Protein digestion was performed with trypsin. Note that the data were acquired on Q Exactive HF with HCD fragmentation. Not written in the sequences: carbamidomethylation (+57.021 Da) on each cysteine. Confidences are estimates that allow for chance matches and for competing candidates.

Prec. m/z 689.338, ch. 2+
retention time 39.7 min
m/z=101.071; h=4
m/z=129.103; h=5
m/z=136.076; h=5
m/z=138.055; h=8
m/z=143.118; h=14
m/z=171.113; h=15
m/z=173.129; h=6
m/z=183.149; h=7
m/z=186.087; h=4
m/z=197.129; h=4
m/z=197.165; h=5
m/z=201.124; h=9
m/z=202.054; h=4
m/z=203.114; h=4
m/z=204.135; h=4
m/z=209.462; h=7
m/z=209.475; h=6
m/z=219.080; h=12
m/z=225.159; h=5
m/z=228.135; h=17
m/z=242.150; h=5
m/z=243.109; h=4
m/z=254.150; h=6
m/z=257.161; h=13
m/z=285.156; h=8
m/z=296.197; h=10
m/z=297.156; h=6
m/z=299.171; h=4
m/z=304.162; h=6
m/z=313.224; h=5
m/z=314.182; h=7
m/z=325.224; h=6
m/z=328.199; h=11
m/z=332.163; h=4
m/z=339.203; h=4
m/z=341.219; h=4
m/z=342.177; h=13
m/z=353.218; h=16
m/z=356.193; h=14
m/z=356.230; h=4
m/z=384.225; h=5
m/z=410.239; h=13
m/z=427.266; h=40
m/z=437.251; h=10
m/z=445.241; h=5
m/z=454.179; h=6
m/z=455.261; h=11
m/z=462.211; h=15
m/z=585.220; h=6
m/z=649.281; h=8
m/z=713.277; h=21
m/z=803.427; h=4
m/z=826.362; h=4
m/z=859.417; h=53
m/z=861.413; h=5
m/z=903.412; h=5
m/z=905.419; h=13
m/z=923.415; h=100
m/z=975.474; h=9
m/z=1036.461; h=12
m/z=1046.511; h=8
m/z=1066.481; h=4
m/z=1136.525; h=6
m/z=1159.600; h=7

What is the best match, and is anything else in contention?
GLAGGVPIGAMM[Oxidation]CK, probability 0.95

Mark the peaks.
129.103	y1-H2O
143.118	a2
171.113	b2
186.087	int(AGG)
242.150	b3
254.150	int(GVP)
285.156	int(AGGV)
299.171	b4
328.199	a5
339.203	int(PIGA)
356.193	b5
427.266	a6
437.251	b6-H2O
454.179	y3
455.261	b6
462.211	y8^2
585.220	y4
649.281	y6-CH4SO
713.277	y6
826.362	y7
859.417	y8-CH4SO
923.415	y8
1136.525	y11

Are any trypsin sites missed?
No site was missed.

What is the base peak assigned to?
m/z 923.415, ion y8, the last 8 residues (PIGAMMCK), charge 1+.